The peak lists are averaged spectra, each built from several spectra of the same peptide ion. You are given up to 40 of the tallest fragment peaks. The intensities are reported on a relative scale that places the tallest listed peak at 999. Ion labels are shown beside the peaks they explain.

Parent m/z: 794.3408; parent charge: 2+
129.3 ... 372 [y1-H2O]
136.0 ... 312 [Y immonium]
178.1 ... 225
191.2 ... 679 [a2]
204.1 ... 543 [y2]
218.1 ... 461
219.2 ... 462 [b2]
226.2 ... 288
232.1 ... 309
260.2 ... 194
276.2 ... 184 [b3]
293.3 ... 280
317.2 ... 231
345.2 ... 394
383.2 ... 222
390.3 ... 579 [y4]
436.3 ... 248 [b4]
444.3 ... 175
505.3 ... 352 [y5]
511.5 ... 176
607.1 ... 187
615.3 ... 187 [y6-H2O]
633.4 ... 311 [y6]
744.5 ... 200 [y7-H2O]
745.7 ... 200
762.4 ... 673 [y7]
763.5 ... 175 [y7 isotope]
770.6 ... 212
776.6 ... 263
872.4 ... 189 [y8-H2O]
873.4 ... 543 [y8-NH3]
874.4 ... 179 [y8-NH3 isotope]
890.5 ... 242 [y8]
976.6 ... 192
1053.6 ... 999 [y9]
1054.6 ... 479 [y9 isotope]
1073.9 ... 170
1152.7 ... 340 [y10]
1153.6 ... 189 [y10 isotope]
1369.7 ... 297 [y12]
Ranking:
1. AFGC(+57.02)VYQEQDGEGK	very strong
Modifications: carbamidomethylation on C4
Calculated mass: 1586.6671 Da
Share of listed intensity explained: 68%
Bonds covered: 10 of 13
Order not shown by the fragments: A1-F2, G11-E12, G13-K14

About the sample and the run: Species: Zea mays. Fragmentation type: HCD. MS2 resolution: low (0.5 m/z tolerance).